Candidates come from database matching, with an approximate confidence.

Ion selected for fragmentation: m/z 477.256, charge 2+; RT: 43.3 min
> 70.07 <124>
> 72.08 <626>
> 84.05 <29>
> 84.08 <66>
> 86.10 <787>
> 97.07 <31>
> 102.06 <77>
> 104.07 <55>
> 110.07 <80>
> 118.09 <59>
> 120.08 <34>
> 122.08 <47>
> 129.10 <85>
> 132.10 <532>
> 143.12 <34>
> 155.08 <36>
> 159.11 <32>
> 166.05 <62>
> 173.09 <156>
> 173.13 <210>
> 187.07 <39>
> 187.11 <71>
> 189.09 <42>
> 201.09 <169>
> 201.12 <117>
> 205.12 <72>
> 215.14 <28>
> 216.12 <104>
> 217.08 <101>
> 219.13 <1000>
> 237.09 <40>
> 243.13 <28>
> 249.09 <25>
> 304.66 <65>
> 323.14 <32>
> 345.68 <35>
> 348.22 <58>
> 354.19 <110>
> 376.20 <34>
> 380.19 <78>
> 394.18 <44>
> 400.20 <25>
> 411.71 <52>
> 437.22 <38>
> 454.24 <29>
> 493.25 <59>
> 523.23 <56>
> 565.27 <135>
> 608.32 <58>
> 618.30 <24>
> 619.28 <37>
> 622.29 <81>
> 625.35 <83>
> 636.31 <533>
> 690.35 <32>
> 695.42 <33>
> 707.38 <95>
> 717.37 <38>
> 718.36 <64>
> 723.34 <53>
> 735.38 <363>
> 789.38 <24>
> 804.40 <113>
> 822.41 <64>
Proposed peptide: IEHGQAVSL
Confidence: 99%
Mods: none
Elemental formula: C41H68N12O14
Bond coverage: 7 of 8
From protein: Erbin (ERBIN, Q96RT1)
Location: 1386-1394
Species: Homo sapiens
Observed mass: 952.497 Da
Stretches of unproven order: I1-E2
Marked peaks:
imm. V	72.08
imm. E-H2O	84.05
imm. L/I	86.10
imm. E	102.06
imm. H	110.07
y_1	132.10
internal VS-CO	159.11
internal VS	187.11
y_2-H2O	201.12
a_2	215.14
y_2	219.13
b_2	243.13
internal HGQ	323.14
b_3	380.19
internal HGQA	394.18
b_8^2+	411.71
b_4	437.22
b_5	565.27
a_6	608.32
b_6-H2O	618.30
b_6-NH3	619.28
b_6	636.31
a_7	707.38
b_7-H2O	717.37
b_7-NH3	718.36
b_7	735.38
b_8-H2O	804.40
b_8	822.41

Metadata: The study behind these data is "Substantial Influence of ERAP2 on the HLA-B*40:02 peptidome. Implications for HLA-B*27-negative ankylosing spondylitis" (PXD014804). The biological source of the sample is Homo sapiens. Recorded for this sample: strain: HMy2.C1R transfected with HLA-B*40:02; material: B lymphoblastoid cells; extract: HLA class I-bound peptides (W6/32 immunoaffinity, acid elution). Note that the peptides were measured with no protease digestion. MS instrument: Q Exactive | fragmentation: HCD.